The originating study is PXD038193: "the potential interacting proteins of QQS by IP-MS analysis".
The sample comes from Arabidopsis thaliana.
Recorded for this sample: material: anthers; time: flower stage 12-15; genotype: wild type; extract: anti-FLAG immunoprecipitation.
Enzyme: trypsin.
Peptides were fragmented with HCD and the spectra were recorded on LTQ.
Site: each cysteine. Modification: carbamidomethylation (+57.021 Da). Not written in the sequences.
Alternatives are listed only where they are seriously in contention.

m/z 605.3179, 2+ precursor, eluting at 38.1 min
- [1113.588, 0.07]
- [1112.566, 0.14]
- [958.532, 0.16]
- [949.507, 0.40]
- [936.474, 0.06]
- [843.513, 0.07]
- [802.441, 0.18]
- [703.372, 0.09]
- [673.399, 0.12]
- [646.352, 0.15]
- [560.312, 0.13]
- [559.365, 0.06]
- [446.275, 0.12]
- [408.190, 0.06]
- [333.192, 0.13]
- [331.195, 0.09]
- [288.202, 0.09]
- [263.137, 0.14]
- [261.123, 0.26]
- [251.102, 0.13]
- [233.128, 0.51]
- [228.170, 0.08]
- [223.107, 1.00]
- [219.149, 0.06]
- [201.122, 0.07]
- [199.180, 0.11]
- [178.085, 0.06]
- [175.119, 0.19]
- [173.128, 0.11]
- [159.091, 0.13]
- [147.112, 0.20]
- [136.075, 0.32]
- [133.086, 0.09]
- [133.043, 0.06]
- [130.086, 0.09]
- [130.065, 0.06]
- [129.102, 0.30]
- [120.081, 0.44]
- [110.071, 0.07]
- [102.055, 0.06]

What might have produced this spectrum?
PYFELTNAVR
Match confidence: high, 99%

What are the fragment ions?
102.055 -> imm(E), 120.081 -> imm(F), 136.075 -> imm(Y), 175.119 -> y1+, 233.128 -> a2+, 261.123 -> b2+, 408.190 -> b3+, 560.312 -> y5+, 673.399 -> y6+, 802.441 -> y7+, 949.507 -> y8+, 1112.566 -> y9+

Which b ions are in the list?
b2 and b3.

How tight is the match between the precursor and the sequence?
Error in ppm: +1.9 (calculated m/z 605.3168).